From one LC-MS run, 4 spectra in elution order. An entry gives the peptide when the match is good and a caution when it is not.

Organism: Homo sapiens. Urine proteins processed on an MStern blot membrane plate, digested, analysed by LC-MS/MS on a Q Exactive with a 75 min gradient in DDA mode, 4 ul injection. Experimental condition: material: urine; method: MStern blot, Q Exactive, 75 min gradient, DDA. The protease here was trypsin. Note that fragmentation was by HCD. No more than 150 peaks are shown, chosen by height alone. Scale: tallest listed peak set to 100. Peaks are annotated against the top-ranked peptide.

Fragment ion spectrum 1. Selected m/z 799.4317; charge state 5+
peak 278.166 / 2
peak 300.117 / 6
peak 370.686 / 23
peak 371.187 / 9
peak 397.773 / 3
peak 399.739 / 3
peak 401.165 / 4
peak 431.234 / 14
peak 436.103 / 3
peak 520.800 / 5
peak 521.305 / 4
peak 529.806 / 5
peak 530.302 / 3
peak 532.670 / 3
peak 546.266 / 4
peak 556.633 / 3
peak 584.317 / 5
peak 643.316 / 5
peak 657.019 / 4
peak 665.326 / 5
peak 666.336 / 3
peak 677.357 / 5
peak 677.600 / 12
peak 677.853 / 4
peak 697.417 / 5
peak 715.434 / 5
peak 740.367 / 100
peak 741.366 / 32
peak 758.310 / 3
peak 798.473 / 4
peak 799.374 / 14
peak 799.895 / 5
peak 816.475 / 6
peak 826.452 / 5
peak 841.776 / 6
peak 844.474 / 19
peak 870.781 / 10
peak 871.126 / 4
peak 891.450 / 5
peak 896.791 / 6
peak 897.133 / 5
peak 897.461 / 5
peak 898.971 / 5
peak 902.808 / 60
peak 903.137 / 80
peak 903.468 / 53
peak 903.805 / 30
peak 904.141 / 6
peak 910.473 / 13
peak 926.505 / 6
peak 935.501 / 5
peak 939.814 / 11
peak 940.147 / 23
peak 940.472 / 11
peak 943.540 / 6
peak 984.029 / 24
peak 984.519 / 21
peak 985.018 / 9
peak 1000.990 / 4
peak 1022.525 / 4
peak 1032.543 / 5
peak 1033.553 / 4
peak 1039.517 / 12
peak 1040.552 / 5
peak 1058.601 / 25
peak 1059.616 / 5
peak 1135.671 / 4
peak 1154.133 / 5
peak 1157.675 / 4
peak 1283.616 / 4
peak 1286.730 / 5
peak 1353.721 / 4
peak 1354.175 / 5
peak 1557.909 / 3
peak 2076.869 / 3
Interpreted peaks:
m/z 300.117: internal-PSD
m/z 370.686: y6++
m/z 371.187: y6++ isotope
m/z 399.739: b8-H2O++
m/z 401.165: internal-PSDT
m/z 431.234: y3
m/z 520.800: b10-H2O++
m/z 521.305: b10-H2O++ isotope
m/z 529.806: b10++
m/z 530.302: b10++ isotope
m/z 546.266: y4
m/z 584.317: y10++
m/z 643.316: y5
m/z 697.417: b7-H2O
m/z 715.434: b7
m/z 740.367: y6
m/z 741.366: y6 isotope
m/z 816.475: b8
m/z 826.452: y14++
m/z 902.808: y24+++
m/z 903.137: y24+++ isotope
m/z 903.468: y24+++ 2nd isotope
m/z 903.805: y24+++ 3rd isotope
m/z 910.473: y8
m/z 1032.543: y18++
m/z 1039.517: y9
m/z 1058.601: b10
m/z 1157.675: b11
m/z 1286.730: b12
m/z 1353.721: y24++
Rank 1: TLTGKTITLEVEPSDTIENVKAKIQDKEGIPPDQQR at M+1
Conf.: 90%
Chemical formula: C172H291N47O61; Calculated mass: 3991.1114 Da; Neutral mass: 3992.122 Da (M+1 peak)

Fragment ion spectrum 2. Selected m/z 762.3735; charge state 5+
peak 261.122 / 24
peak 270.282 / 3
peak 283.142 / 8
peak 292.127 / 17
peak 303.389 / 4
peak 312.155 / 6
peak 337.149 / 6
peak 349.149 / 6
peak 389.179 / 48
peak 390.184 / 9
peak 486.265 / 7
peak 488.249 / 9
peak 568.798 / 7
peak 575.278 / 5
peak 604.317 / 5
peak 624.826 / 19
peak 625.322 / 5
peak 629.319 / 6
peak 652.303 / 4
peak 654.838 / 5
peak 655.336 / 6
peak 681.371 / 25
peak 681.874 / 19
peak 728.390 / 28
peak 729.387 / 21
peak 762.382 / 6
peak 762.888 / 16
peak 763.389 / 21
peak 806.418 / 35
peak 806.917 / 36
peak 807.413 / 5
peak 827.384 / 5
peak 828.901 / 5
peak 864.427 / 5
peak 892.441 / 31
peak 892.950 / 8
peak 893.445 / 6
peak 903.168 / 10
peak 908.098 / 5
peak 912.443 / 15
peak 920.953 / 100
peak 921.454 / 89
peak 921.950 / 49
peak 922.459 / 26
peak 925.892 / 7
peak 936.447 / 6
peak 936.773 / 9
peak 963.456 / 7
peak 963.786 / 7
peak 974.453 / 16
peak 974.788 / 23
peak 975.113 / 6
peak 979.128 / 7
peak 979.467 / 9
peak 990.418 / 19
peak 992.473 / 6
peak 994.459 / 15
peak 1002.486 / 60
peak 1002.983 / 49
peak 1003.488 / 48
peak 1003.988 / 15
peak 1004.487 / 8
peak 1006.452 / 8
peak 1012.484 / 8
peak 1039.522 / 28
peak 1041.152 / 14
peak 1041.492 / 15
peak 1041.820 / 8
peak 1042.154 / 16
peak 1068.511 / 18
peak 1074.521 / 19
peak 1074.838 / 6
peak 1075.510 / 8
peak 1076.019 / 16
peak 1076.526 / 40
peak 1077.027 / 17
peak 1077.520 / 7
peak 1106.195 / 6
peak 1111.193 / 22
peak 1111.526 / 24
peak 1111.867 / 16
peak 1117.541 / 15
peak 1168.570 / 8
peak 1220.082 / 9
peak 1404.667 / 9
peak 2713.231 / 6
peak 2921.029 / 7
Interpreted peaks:
m/z 312.155: internal-PVD
m/z 349.149: internal-YGQ
m/z 568.798: b11++
m/z 604.317: b12++
m/z 624.826: y10++
m/z 625.322: y10++ isotope
m/z 629.319: b6
m/z 654.838: b13++
m/z 655.336: b13++ isotope
m/z 681.371: y11++
m/z 681.874: y11++ isotope
m/z 728.390: b7
m/z 729.387: b7 isotope
m/z 806.418: y13++
m/z 806.917: y13++ isotope
m/z 807.413: y13++ 2nd isotope
m/z 828.901: b16++
m/z 892.441: y15++
m/z 892.950: y15++ isotope
m/z 893.445: y15++ 2nd isotope
m/z 912.443: y16-NH3++
m/z 920.953: y16++
m/z 921.454: y16++ isotope
m/z 921.950: y16++ 2nd isotope
m/z 922.459: y16++ 3rd isotope
m/z 1002.486: y17++
m/z 1002.983: y17++ isotope
m/z 1003.488: y17++ 2nd isotope
m/z 1003.988: y17++ 3rd isotope
m/z 1012.484: b19++
m/z 1076.019: y18++
m/z 1076.526: y18++ isotope
m/z 1077.027: y18++ 2nd isotope
m/z 1077.520: y18++ 3rd isotope
m/z 1168.570: y20++
Rank 1: IEGSNKVPVDPATYGQFYGGDSYIILYNYRHGGR at M+1
Conf.: 60%
Alternatives: IEGSNKVPVDPATYGQ(deam)FYGGDSYIILYNYRHGGR (prob. 30%)
Neutral mass: 3806.831 Da (M+1 peak)

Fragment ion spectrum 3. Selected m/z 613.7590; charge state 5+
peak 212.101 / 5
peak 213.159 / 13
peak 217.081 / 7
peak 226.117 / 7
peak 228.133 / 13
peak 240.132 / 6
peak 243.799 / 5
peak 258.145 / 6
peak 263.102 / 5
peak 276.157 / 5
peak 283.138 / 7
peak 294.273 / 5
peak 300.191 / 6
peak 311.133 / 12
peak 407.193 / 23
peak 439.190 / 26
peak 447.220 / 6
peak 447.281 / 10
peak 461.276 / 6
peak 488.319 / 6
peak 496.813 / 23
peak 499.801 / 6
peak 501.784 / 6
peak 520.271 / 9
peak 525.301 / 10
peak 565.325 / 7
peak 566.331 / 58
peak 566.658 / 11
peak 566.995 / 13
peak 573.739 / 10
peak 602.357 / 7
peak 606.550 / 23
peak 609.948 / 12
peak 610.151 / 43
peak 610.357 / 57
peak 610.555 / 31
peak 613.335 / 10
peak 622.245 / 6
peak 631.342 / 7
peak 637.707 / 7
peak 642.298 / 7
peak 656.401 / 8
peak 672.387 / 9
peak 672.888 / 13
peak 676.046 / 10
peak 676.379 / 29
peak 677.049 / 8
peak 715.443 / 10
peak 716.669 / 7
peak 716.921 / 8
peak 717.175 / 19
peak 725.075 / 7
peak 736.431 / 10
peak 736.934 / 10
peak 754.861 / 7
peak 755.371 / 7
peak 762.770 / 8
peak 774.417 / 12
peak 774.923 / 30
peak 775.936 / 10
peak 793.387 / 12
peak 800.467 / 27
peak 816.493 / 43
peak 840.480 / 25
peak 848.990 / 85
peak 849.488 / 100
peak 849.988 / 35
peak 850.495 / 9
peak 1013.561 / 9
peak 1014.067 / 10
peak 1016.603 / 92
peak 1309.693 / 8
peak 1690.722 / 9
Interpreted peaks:
m/z 258.145: y2-H2O
m/z 276.157: y2
m/z 311.133: b4-H2O
m/z 407.193: y3
m/z 439.190: b5-H2O
m/z 461.276: b9-H2O++
m/z 520.271: y4
m/z 566.331: y14+++
m/z 609.948: prec-H2O^5
m/z 610.151: prec-NH3^5
m/z 610.357: prec-NH3^5 isotope
m/z 610.555: prec-NH3^5 2nd isotope
m/z 631.342: y5-NH3
m/z 637.707: y16+++
m/z 672.387: y11++
m/z 672.888: y11++ isotope
m/z 676.046: y17+++
m/z 676.379: y17+++ isotope
m/z 736.431: y12++
m/z 736.934: y12++ isotope
m/z 800.467: y13++
m/z 840.480: y14-NH3++
m/z 848.990: y14++
m/z 849.488: y14++ isotope
m/z 849.988: y14++ 2nd isotope
m/z 850.495: y14++ 3rd isotope
m/z 1013.561: y17++
m/z 1014.067: y17++ isotope
Rank 1: EAGAQLKKLVDTLPQKPRESIIKLMEK at M+1
Conf.: 90%
Chemical formula: C136H239N37O40S; Calculated mass: 3062.7526 Da; Neutral mass: 3063.759 Da (M+1 peak)

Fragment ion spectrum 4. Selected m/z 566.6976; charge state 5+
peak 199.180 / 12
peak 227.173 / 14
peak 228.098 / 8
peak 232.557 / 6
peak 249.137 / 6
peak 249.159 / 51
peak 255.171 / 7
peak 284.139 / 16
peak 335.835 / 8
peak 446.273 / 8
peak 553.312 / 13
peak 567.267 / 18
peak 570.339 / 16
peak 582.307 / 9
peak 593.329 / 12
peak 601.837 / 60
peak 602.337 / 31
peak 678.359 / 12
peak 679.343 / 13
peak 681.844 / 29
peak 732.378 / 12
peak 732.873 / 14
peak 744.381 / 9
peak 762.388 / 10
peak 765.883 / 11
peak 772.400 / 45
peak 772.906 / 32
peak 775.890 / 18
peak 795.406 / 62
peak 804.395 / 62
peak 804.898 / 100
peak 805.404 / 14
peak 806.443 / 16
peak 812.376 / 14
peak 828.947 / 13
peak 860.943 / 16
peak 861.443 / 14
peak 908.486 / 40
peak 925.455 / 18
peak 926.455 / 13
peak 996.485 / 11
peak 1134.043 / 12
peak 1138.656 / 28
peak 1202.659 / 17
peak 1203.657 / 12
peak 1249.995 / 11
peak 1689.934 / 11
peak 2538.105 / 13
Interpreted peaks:
m/z 249.159: a2
m/z 284.139: internal-PW
m/z 553.312: y8++
m/z 593.329: y9-NH3++
m/z 601.837: y9++
m/z 602.337: y9++ isotope
m/z 678.359: y5
m/z 681.844: y10++
m/z 732.378: y11++
m/z 732.873: y11++ isotope
m/z 772.400: y13-CH4SO++
m/z 772.906: y13-CH4SO++ isotope
m/z 775.890: y12++
m/z 795.406: y13-H2O++
m/z 804.395: y13++
m/z 804.898: y13++ isotope
m/z 805.404: y13++ 2nd isotope
m/z 806.443: y6
m/z 828.947: y14-CH4SO++
m/z 860.943: y14++
m/z 861.443: y14++ isotope
m/z 925.455: b7
m/z 926.455: b7 isotope
m/z 1202.659: y9
m/z 1203.657: y9 isotope
Rank 1: IYGKWYNLAIGSTC(cam)PWLKKIM(ox)DR
Conf.: 90%
Chemical formula: C131H201N33O33S2; Calculated mass: 2828.4506 Da; Neutral mass: 2828.452 Da